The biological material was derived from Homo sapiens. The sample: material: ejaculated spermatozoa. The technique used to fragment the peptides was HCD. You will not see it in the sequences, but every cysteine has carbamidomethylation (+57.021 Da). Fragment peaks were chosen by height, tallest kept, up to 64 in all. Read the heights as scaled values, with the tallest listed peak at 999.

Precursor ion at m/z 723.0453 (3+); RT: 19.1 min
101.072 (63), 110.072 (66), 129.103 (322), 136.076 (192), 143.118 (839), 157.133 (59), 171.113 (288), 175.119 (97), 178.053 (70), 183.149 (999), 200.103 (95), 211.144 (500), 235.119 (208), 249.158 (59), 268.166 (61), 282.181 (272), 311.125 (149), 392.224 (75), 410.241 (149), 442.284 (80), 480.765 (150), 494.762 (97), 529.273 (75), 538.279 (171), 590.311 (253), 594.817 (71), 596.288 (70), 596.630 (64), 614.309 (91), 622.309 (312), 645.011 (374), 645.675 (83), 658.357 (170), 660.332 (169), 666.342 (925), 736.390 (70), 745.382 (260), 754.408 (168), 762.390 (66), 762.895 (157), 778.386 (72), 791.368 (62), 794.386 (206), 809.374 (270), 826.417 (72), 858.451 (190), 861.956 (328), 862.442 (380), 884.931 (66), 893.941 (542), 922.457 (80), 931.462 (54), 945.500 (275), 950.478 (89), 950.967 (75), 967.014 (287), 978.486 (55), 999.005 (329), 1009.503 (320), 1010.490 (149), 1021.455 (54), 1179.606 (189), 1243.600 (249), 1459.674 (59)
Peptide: AVPIAQKSEPHSLSSEALM(+15.99)R [99%]
Mods: oxidation on M19
Calculated monoisotopic mass: 2166.1103 Da
Cleavages seen: 10 of 19
Protein's organism: Homo sapiens
Residues the ladder does not order: A1-V2, A5-Q6, S8-E9, P10-H11, S14-M19
Peak identities:
101.072 63 immonium Q
110.072 66 immonium H
129.103 322 ?
136.076 192 ?
143.118 839 a2
157.133 59 ?
171.113 288 b2
175.119 97 y1
178.053 70 ?
183.149 999 ?
200.103 95 ?
211.144 500 ?
235.119 208 ?
249.158 59 ?
268.166 61 b3
282.181 272 internal-PIA
311.125 149 ?
392.224 75 ?
410.241 149 internal-PIAQ
442.284 80 ?
480.765 150 ?
494.762 97 ?
529.273 75 ?
538.279 171 ?
590.311 253 y11-CH4SO++
594.817 71 ?
596.288 70 ?
596.630 64 ?
614.309 91 ?
622.309 312 y11++
645.011 374 ?
645.675 83 ?
658.357 170 ?
660.332 169 ?
666.342 925 y18+++
736.390 70 ?
745.382 260 y7-CH4SO
754.408 168 ?
762.390 66 y14-CH4SO++
762.895 157 ?
778.386 72 ?
791.368 62 y7-H2O
794.386 206 y14++
809.374 270 y7
826.417 72 ?
858.451 190 ?
861.956 328 ?
862.442 380 ?
884.931 66 y16-H2O++
893.941 542 y16++
922.457 80 y8
931.462 54 ?
945.500 275 y9-CH4SO
950.478 89 y17++
950.967 75 ?
967.014 287 ?
978.486 55 ?
999.005 329 y18++
1009.503 320 y9
1010.490 149 ?
1021.455 54 ?
1179.606 189 y11-CH4SO
1243.600 249 y11
1459.674 59 y13